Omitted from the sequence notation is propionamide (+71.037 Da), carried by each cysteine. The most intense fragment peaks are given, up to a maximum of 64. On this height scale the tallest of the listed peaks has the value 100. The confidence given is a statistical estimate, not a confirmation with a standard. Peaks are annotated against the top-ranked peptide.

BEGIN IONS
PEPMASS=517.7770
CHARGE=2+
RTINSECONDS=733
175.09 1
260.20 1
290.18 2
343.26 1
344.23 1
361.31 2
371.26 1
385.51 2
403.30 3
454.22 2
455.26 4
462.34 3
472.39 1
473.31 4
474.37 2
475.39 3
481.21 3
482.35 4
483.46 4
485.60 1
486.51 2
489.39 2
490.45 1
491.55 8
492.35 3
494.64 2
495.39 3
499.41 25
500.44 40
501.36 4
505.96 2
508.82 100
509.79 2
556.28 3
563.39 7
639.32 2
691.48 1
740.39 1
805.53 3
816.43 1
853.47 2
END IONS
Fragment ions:
y3 +TIK: 361.31
y4 +T: 462.34
y5 +T: 563.39
y7 +NQ: 805.53
y7^2: 403.30
b4-H2O: 454.22
b4-NH3: 455.26
b5-NH3: 556.28
precursor-H2O^2: 508.82
Match: QTNQTTTIK
Probability correct: 99%
Formula: C42H75N13O17; Monoisotopic mass: 1033.5404 Da; Intensity explained: 49%; Backbone bonds with an ion: 4 of 8; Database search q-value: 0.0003; From protein: Penicillin-binding protein 1A (CD630_07810, Q189X7); Neutral mass: 1033.539 Da; Order not shown by the fragments: Q1-T2, N3-Q4, T7-K9

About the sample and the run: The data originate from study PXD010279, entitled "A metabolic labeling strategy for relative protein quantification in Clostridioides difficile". In terms of species, the sample is from Clostridioides difficile 630. Recorded for this sample: strain: 630Δerm; material: cells; extract: cytosolic protein fraction; medium: brain heart infusion (BHI) complex medium; time: late exponential phase; internal standard: 15N-labelled cells grown on 15N-CDCM. The protease used was trypsin. Precursors were fragmented using CID; instrument: LTQ Orbitrap Velos. Fragment masses are of low resolution, good to about 0.5 m/z.